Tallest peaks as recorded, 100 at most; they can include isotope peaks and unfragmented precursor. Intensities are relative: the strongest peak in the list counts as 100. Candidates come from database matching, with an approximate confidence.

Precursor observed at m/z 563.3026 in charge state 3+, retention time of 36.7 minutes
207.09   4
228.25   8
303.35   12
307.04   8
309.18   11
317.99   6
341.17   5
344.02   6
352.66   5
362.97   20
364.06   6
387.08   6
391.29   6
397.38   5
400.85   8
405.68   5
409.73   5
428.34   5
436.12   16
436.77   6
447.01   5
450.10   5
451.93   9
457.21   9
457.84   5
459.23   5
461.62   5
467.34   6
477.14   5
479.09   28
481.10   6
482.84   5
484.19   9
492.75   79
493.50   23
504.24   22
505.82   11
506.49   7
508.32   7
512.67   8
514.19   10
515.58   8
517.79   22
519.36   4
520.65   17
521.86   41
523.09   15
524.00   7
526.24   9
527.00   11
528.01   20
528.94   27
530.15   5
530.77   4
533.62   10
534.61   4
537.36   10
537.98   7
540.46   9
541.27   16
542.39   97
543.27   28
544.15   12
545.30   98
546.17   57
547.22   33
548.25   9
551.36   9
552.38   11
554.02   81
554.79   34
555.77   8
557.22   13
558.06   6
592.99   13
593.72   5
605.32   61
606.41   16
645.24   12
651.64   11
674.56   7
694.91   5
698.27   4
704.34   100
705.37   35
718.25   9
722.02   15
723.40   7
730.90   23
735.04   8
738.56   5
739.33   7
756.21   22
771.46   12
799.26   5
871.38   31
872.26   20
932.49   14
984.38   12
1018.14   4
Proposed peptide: NLLDDGQDIVTPLFK - confident
Elemental formula: C76H122N18O25 | Calculated monoisotopic mass: 1686.8829 Da | Error: +1.8 ppm | Intensity explained: 40% | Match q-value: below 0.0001 | Measured neutral mass: 1686.886 Da | Residues the ladder does not order: N1-L2, D4-G6, P12-F14
Fragment annotation: 303.35 y_5++, 341.17 b_3+, 352.66 y_6++, 436.12 b_8++, 492.75 b_9++, 504.24 y_4+, 521.86 y_9-H2O++, 530.77 y_9++, 542.39 b_10++, 557.22 precursor-H2O+++, 592.99 b_11++, 605.32 y_5+, 606.41 y_5+ isotope, 704.34 y_6+, 705.37 y_6+ isotope, 730.90 y_13++, 756.21 b_7+, 771.46 b_14++, 871.38 b_8+, 872.26 b_8+ isotope, 932.49 y_8+, 984.38 b_9+

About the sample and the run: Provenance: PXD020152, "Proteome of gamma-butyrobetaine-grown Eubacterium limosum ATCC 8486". The sample under study is from Eubacterium limosum. Sample details: strain: ATCC 8486; genome: CP019962.1; material: cells; treatment: gamma-butyrobetaine as growth substrate; dose: 50 mM; medium: defined anaerobic low salt medium. The protein sample was treated with trypsin for digestion. Data were collected on Orbitrap Fusion. The fragment scans are low resolution (about ±0.5 m/z).